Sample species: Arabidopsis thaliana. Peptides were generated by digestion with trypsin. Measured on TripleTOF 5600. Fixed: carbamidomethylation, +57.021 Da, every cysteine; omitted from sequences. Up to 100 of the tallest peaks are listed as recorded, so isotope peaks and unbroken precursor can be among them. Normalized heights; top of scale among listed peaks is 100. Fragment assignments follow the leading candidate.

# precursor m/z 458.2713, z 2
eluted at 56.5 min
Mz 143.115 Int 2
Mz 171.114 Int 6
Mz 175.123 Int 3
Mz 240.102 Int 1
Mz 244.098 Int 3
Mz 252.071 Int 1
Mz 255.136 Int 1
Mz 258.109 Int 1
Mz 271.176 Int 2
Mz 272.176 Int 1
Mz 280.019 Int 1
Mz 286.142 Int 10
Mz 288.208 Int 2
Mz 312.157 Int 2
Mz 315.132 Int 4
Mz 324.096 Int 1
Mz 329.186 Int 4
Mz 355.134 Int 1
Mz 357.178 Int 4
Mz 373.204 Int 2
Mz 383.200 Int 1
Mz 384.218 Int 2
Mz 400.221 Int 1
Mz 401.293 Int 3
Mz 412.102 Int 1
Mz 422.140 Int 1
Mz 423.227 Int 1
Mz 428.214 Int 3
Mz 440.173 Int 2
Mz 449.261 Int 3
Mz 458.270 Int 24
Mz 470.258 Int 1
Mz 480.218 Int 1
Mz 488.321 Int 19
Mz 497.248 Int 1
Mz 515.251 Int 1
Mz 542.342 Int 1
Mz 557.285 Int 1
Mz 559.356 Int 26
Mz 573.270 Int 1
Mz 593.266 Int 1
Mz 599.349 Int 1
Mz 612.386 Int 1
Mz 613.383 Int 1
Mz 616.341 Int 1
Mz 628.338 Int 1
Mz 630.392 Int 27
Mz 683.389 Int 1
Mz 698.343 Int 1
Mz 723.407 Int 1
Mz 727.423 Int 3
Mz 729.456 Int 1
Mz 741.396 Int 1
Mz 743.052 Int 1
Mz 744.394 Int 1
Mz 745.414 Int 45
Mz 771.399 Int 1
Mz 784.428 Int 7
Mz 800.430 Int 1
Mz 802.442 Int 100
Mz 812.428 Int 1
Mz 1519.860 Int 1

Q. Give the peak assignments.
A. 175.123 is y1, 288.208 is y2, 401.293 is y3, 488.321 is y4, 559.356 is y5, 630.392 is y6, 745.414 is y7, 802.442 is y8, 171.114 is b2, 286.142 is b3, 357.178 is b4, 428.214 is b5, 515.251 is b6, 628.338 is b7, 271.176 is y2-17, 542.342 is y5-17, 612.386 is y6-18, 727.423 is y7-18, 784.428 is y8-18, 723.407 is b8-18, 143.115 is a2, 329.186 is a4, 400.221 is a5, 449.261 is p-18^2, 458.270 is p^2, 258.109 is internal DAA, 315.132 is internal GDAA, 272.176 is y2-17+i

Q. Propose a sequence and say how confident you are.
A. IGDAASLLR - confident, 99%

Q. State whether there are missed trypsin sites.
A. It has none.

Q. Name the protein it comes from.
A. Pentatricopeptide repeat-containing protein At1g10270 (GRP23, Q9SY69), residues 268 to 276; it is shared, with other genes numbering 3.